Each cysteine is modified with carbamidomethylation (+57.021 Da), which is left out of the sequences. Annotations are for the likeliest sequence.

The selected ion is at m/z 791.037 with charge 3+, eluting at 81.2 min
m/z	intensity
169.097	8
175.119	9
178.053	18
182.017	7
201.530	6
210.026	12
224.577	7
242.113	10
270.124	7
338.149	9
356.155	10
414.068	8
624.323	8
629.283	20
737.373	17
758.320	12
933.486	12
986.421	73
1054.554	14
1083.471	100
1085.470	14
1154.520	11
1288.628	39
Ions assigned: y(1) = 175.12; y(5) = 629.28; y(6) = 758.32; y(8) = 986.42; y(9) = 1083.47; y(10) = 1154.52; b(5) = 356.16; b(14) = 1288.63; b(5)-H2O = 338.15; int. AP = 169.10; int. PGS = 242.11
Likeliest peptide: GGPGSPVKGPGYYAPPMEGEHMR (90%)
Elemental formula: C104H155N29O31S2 | Explained intensity: 70% | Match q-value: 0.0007 | From protein: Uncharacterized protein (LtaPh_2409100, A0A640KI98) | Location: 711-733 | Observed mass: 2370.089 Da | Specificity: one end was not made by the enzyme

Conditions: The study's record names Leishmania tarentolae and Trypanosoma cruzi cruzi. Peptides were generated by digestion with trypsin. Instrument = Q Exactive.